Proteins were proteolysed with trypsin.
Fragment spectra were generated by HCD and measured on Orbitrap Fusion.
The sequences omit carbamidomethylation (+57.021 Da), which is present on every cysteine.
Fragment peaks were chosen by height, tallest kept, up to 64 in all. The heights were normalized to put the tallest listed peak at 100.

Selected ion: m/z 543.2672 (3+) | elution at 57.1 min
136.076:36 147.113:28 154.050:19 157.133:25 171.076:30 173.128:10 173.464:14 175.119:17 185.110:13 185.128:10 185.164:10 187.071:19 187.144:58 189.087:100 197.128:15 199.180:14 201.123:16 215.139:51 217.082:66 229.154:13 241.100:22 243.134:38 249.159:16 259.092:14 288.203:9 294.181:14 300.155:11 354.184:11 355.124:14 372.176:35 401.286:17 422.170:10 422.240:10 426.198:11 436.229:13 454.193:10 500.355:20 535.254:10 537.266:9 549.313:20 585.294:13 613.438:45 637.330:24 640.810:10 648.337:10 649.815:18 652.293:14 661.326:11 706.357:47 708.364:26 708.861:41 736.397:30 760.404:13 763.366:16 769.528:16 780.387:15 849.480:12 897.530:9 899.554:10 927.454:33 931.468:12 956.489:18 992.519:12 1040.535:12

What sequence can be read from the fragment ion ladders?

Precursor record: m/z 543.2672 | charge 3+ | neutral mass 1626.780 Da.

y series, C-terminal end first, starting from the mass of water plus a proton (19.018):
y1 147.113: +128.095 = K
y2 294.181: +147.068 = F
y3 422.240: +128.059 = Q
y4 537.266: +115.026 = D
y5 652.293: +115.027 = D
y6 780.387: +128.094 = K
y7 927.454: +147.067 = F
y8 1040.535: +113.081 = L/I
Delta (MH+ - last y): 587.25 = residues not identified by this step

These steps get as far as [587.25 Da]LFKDDQFK, leaving the gaps open. L stands for leucine or isoleucine, which have the same mass.

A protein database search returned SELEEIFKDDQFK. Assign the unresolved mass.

- SELEE: calculated 587.244, observed 587.25
Total: 1626.778 Da calculated, 1626.780 Da from the precursor.

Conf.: 99%
Ion assignments:
ion	m/z
y1	147.113
a2	189.087
b2	217.082
y2	294.181
int ELE	372.176
y3	422.240
y4	537.266
y9++	585.294
y10-H2O++	640.810
y10++	649.815
y5	652.293
y11++	706.357
y6-NH3	763.366
y6	780.387
y7	927.454
y8	1040.535